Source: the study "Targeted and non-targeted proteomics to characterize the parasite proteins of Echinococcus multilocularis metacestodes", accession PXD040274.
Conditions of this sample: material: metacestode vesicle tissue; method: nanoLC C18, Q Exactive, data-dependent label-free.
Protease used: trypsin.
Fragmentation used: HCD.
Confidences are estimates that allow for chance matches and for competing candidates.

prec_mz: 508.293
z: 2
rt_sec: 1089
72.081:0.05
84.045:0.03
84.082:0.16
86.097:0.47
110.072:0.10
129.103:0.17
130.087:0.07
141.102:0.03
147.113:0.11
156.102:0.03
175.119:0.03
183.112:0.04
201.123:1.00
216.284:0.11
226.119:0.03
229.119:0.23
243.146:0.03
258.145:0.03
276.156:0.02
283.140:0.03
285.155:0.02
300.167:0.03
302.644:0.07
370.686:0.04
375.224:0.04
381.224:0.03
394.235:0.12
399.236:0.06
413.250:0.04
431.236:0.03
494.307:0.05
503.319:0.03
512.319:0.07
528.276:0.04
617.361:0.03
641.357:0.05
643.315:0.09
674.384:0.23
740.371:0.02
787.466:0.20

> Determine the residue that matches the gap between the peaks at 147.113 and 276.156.
Delta = 129.043; match: glutamate (E) (residue mass 129.043).

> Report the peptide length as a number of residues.
9 residues.

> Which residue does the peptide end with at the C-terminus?
That is lysine (K).

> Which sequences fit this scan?
DILGNKVEK (confident)

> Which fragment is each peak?
201.123: a(2)
86.097: imm L/I
229.119: b(2)
674.384: y(6)
787.466: y(7)
129.103: y(1)-H2O
84.082: imm K-NH3
394.235: y(7)++
147.113: y(1)
130.087: y(1)-NH3
399.236: int GNKV
641.357: b(6)
72.081: imm V
375.224: y(3)
413.250: int LGNK
617.361: y(5)
503.319: y(4)
258.145: y(2)-H2O
84.045: imm E-H2O
300.167: int GNK
243.146: int NK
285.155: int LGN
276.156: y(2)